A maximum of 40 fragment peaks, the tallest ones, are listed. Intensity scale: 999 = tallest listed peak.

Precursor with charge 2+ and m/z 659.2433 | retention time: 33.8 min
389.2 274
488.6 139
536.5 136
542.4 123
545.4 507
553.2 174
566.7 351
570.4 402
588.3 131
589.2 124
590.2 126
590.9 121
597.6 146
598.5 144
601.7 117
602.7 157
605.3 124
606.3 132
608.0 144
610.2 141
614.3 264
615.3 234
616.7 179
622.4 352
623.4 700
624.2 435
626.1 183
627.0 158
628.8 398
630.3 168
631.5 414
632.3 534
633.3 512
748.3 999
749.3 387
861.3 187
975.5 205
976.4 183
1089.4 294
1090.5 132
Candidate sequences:
1) DINNIDY[Phospho]Y[Phospho]K [99%]
Mods: phosphorylation on Y7 and phosphorylation on Y8; Monoisotopic mass: 1316.4727 Da; Precursor mass error: -0.5 ppm; Backbone bonds with an ion: 6 of 8; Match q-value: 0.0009; Source protein: Fibroblast growth factor receptor 2 (FGFR2, P21802); Position in protein: 650-658; Species: Homo sapiens; Neutral mass: 1316.472 Da; Residues whose order the peaks leave open: Y7-K9
Explained peaks: 748.3 y(4), 633.3 y(3), 545.4 y(7)++, 570.4 b(5), 749.3 y(4) isotope, 1089.4 y(7), 975.5 y(6), 861.3 y(5), 1090.5 y(7) isotope, 542.4 a(5), 601.7 y(8)++

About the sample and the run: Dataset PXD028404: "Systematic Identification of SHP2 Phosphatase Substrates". The sample was prepared from Homo sapiens. The sample: strain: HEK293 SHP2 knockout; material: cells; genotype: SHP2 C459S/D425A substrate-trapping mutant; treatment: EGF; extract: global, PT66 phosphotyrosine antibody and PolyMAC enrichment. For digestion, trypsin was used. Fragment spectra were generated by CID and measured on LTQ Orbitrap Velos. Expect fragment mass errors of up to 0.5 m/z.